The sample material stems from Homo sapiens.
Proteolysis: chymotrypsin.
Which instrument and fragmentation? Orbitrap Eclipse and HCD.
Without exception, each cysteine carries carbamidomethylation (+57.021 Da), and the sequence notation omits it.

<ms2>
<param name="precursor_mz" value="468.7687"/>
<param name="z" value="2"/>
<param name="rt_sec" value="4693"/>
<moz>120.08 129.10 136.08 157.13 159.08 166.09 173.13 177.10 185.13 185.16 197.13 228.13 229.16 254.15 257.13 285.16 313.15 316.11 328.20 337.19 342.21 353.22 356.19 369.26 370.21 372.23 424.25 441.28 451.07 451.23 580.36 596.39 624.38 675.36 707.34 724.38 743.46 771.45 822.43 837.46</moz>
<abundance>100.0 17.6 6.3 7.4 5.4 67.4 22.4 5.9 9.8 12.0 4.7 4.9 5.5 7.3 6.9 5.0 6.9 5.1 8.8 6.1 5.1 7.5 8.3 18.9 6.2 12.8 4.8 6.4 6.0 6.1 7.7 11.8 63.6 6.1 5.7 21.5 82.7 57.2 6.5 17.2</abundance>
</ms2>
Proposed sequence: VLRPTGFF
How sure: almost certain, 99%
Chemical formula: C46H69N11O10 | Calculated mass: 935.5229 Da | Precursor error: -0.0 ppm | Share of listed intensity explained: 69% | Precursor neutral mass: 935.523 Da | Residues the ladder does not order: P4-G6
Annotated peaks:
F immonium	120.08
internal TG	159.08
y1	166.09
a2	185.16
y2	313.15
b3	369.26
a6	596.39
b6	624.38
y6	724.38
a7	743.46
b7	771.45
y7	837.46